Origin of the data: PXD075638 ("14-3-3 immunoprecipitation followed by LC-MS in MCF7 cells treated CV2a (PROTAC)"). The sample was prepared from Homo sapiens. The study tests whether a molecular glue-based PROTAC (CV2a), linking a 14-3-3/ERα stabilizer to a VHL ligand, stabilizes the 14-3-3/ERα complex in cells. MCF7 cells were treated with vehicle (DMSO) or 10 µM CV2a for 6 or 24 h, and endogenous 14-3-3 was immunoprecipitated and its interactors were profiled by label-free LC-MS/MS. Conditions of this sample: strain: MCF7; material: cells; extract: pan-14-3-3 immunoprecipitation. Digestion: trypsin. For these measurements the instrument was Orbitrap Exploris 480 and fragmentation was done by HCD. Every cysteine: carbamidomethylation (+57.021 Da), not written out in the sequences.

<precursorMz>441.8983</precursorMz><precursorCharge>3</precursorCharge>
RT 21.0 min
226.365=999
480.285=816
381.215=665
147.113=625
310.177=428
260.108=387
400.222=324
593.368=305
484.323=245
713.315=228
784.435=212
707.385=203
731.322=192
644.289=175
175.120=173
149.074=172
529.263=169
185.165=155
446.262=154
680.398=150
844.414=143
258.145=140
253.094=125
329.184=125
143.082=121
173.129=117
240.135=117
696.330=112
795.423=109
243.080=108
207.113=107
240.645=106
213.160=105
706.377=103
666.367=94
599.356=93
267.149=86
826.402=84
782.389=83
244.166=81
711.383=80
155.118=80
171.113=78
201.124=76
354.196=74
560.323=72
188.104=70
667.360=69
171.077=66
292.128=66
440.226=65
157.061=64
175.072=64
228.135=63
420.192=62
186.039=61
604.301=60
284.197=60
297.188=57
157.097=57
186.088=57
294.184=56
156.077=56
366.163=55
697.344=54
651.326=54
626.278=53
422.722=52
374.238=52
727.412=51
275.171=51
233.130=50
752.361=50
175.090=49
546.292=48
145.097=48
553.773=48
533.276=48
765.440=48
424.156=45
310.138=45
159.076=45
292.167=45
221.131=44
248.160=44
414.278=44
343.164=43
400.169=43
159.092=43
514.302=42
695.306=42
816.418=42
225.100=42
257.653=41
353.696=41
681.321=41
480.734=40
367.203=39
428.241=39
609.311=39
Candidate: KEAAEN[+0.9840]SLVAYK
Probability correct: 0.99
Modifications: deamidation on N6
Molecular formula: C58H94N14O21
Theoretical neutral mass: 1322.6718 Da
Share of listed intensity explained: 48%
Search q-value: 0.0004
Protein's organism: Homo sapiens
Precursor neutral mass: 1322.673 Da
Order not shown by the fragments: K1-E2
Ion assignments:
143.082  int AA
147.113  y1
171.113  int VA
173.129  int SL-28
185.165  int LV-28
201.124  int SL
213.160  int LV
240.135  b2-18
240.645  y4^2
258.145  b2
284.197  int LVA
292.167  y2-18
297.188  y5^2
310.177  y2
329.184  b3
366.163  b7^2
381.215  y3
400.222  b4
480.285  y4
529.263  b5
593.368  y5
626.278  b6-18
644.289  b6
680.398  y6
713.315  b7-18
731.322  b7
795.423  y7
826.402  b8-18
844.414  b8